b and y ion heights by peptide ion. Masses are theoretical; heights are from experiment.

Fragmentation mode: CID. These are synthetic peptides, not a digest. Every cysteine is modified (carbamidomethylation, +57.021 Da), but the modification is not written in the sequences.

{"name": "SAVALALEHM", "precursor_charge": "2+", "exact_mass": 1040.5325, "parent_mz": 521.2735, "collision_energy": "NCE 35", "peak_mz": [150.058,159.076,258.145,287.117,329.182,357.186,392.705,416.160,442.266,446.748,477.758,513.303,529.244,600.281,626.387,713.365,755.430,784.402,883.471,892.489], "RelativeIntensity": [4,4,25,21,23,1,2,44,96,68,15,39,47,100,29,50,18,63,23,56], "assignment": ["y1","b2","b3","y2","b4","y6^2+","y7^2+","y3","b5","b9^2+","y9^2+","b6","y4","y5","b7","y6","b8","y7","y8","b9"]}

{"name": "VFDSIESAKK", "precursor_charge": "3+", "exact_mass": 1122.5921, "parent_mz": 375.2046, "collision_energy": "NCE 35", "peak_mz": [147.113,217.142,247.144,338.205,346.245,362.171,381.721,433.277,439.235,449.203,512.769,562.287], "RelativeIntensity": [2,3,14,2,2,2,5,6,100,3,98,5], "assignment": ["y1","y4^2+","b2","y6^2+","y3","b3","y7^2+","y4","y8^2+","b4","y9^2+","b5"]}

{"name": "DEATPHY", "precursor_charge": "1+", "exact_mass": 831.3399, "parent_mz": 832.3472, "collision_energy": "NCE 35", "peak_mz": [319.140,416.193,417.162,514.214,517.241,588.278,651.273,717.320], "RelativeIntensity": [16,100,4,2,4,11,35,26], "assignment": ["y2","y3","b4","b5","y4","y5","b6","y6"]}

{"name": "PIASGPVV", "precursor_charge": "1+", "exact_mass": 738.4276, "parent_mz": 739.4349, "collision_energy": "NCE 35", "peak_mz": [282.181,314.207,369.213,371.229,426.235,458.261,523.287,529.298,622.356,642.382], "RelativeIntensity": [12,18,22,14,24,43,7,41,100,4], "assignment": ["b3","y3","b4","y4","b5","y5","b6","y6","b7","y7"]}

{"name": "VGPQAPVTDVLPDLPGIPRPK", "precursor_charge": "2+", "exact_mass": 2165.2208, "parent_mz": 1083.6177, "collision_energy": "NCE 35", "peak_mz": [453.246,497.319,550.298,610.404,649.367,651.401,667.425,750.414,759.438,764.478,808.972,857.499,865.441,877.562,893.017,962.039,964.510,992.589,1005.573,1034.083,1089.641,1202.726,1289.674,1301.794,1402.758,1416.821,1499.810,1517.869,1616.937,1669.916,1713.990,1785.027], "RelativeIntensity": [7,12,2,1,4,3,3,4,1,57,1,19,12,100,12,9,9,3,36,6,47,24,28,25,19,10,2,13,2,8,57,5], "assignment": ["b5","y4","b6","y5","b7","y12^2+","y6","b8","y14^2+","y7","y15^2+","y16^2+","b9","y8","y17^2+","b19^2+","b10","y9","y19^2+","y20^2+","y10","y11","b13","y12","b14","y13","b15","y14","y15","b17","y16","y17"]}

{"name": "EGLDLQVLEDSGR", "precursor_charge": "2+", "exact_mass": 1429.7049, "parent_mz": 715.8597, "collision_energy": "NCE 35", "peak_mz": [232.140,300.155,319.172,415.182,434.199,508.772,528.266,563.242,566.286,622.828,656.325,676.326,755.393,775.394,868.477,903.453,997.520,1016.537,1112.547,1131.564,1199.579], "RelativeIntensity": [2,1,13,7,34,3,11,59,1,3,16,100,21,72,18,59,11,17,7,17,3], "assignment": ["y2","b3","y3","b4","y4","y9^2+","b5","y5","y10^2+","y11^2+","b6","y6","b7","y7","b8","y8","b9","y9","b10","y10","b11"]}

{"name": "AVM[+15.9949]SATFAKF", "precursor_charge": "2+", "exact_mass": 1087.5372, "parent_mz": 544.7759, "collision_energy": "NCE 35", "peak_mz": [166.086,171.113,294.181,318.148,365.218,405.180,459.723,462.236,476.217,509.257,512.287,577.265,613.334,684.372,724.333,771.404,795.371,918.439,923.466], "RelativeIntensity": [13,8,41,18,14,6,100,27,15,9,25,16,48,13,11,55,68,59,35], "assignment": ["y1","b2","y2","b3","y3","b4","y8^2+","b9^2+","b5","y9^2+","y4","b6","y5","y6","b7","y7","b8","y8","b9"]}

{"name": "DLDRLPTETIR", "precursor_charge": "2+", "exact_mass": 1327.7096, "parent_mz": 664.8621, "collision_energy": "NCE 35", "peak_mz": [229.118,288.203,389.251,493.293,500.246,518.293,521.264,550.807,607.349,613.330,619.341,716.394,811.431,829.478,940.473,1041.521,1154.605], "RelativeIntensity": [1,1,9,62,8,1,1,5,100,5,1,26,3,15,11,4,6], "assignment": ["b2","y2","y3","y8^2+","b4","y4","b9^2+","y9^2+","y10^2+","b5","y5","y6","b7","y7","b8","b9","b10"]}

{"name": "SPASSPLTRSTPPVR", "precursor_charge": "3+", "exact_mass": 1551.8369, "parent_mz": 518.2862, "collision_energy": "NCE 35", "peak_mz": [175.119,185.092,234.650,256.129,343.161,371.240,430.193,449.243,457.264,468.293,492.759,543.283,562.333,569.341,605.849,640.330,649.365,656.373,684.883,689.870,733.410], "RelativeIntensity": [1,7,3,7,4,4,3,2,2,13,4,5,35,2,35,3,69,2,100,2,3], "assignment": ["y1","b2","y4^2+","b3","b4","y3","b5","b9^2+","y8^2+","y4","b10^2+","b11^2+","y10^2+","y5","y11^2+","b7","y12^2+","y6","y13^2+","b14^2+","y14^2+"]}

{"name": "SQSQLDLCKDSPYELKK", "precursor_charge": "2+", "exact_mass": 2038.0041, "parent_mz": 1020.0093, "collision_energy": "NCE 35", "peak_mz": [388.292,431.188,517.334,544.273,554.306,631.788,659.299,680.398,690.863,748.377,761.846,772.384,777.451,804.919,826.367,864.483,868.948,882.909,912.464,932.414,946.957,976.493,979.509,1060.509,1107.604,1175.536,1262.568,1267.635,1359.621,1380.719,1495.746,1522.684,1608.830,1651.727,1764.811,1823.921,1892.906], "RelativeIntensity": [13,2,8,9,1,8,15,3,2,3,3,10,27,9,12,100,7,16,51,9,18,6,33,4,24,79,27,32,2,56,30,8,11,20,15,2,2], "assignment": ["y3","b4","y4","b5","y9^2+","b11^2+","b6","y5","y11^2+","y12^2+","b13^2+","b7","y6","y13^2+","b14^2+","y7","y14^2+","b15^2+","y15^2+","b8","b16^2+","y16^2+","y8","b9","y9","b10","b11","y10","b12","y11","y12","b13","y13","b14","b15","y15","b16"]}

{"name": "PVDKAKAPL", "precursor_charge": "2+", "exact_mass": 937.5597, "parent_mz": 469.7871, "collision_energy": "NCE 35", "peak_mz": [197.128,229.155,300.192,312.155,314.213,355.713,371.727,404.240,421.261,428.287,440.250,499.324,511.287,627.419,639.382,710.420,742.446,841.514], "RelativeIntensity": [26,100,29,24,2,4,19,45,25,12,21,25,17,22,35,73,84,9], "assignment": ["b2","y2","y3","b3","y6^2+","b7^2+","y7^2+","b8^2+","y8^2+","y4","b4","y5","b5","y6","b6","b7","y7","y8"]}